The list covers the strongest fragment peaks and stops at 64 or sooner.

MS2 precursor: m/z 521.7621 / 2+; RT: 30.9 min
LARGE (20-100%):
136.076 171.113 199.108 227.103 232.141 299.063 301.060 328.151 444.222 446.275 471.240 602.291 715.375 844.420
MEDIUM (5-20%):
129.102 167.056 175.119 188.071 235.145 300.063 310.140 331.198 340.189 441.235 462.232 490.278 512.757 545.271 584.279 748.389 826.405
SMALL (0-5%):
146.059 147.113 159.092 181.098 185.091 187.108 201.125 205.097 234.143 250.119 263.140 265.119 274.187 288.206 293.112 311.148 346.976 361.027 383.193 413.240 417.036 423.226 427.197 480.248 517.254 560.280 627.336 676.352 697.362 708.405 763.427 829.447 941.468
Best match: TPELGTPDGR, probability 0.99
Mass error: +0.5 ppm; Matched intensity: 66%; Backbone bonds with an ion: 8 of 9; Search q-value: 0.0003; Neutral mass: 1041.510 Da
Peaks accounted for: a2 at 171.113 | y1 at 175.119 | b2-H2O at 181.098 | b2 at 199.108 | int. PE at 227.103 | y2 at 232.141 | b3-H2O at 310.140 | b3 at 328.151 | int. PEL at 340.189 | a4 at 413.240 | b4-H2O at 423.226 | y4-NH3 at 427.197 | b4 at 441.235 | y4 at 444.222 | y9-H2O²⁺ at 462.232 | y9²⁺ at 471.240 | b5-H2O at 480.248 | precursor-H2O²⁺ at 512.757 | y5 at 545.271 | y6-H2O at 584.279 | y6 at 602.291 | y7-H2O at 697.362 | y7 at 715.375 | y8-H2O at 826.405 | y8 at 844.420 | y9 at 941.468

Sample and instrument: The proteins were cleaved with trypsin. Instrument: Q Exactive; fragmentation: HCD.